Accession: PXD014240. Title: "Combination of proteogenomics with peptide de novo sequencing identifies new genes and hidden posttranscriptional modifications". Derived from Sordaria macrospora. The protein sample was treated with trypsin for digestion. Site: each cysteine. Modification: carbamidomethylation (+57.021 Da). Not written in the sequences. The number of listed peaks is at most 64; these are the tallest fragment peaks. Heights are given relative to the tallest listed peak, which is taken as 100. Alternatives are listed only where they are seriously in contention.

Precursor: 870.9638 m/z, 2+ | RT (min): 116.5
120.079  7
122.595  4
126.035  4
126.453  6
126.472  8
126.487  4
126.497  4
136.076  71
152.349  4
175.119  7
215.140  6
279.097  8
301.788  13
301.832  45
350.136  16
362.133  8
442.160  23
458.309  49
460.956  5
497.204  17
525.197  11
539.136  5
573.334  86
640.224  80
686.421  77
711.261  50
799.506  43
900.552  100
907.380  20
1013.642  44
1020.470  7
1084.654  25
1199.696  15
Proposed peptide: QSYYDALTLIN[+0.9840]GLLR
Probability: 99%
Not ruled out: none
PTMs: deamidation on N11
Elemental formula: C79H125N19O25
Calculated mass: 1739.9094 Da
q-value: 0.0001
Precursor neutral mass: 1739.913 Da
Residues the ladder does not order: Q1-Y4, D5-A6, G12-L14
Peak assignments: 900.552: y8 | 573.334: y5 | 640.224: b5-17 | 686.421: y6 | 136.076: immonium Y | 711.261: b6-17 | 458.309: y4 | 1013.642: y9 | 799.506: y7 | 442.160: int. YYD | 350.136: int. YDA | 1199.696: y11 | 525.197: b4-17 | 362.133: b3-17 | 279.097: int. YD | 175.119: y1 | 215.140: int. LT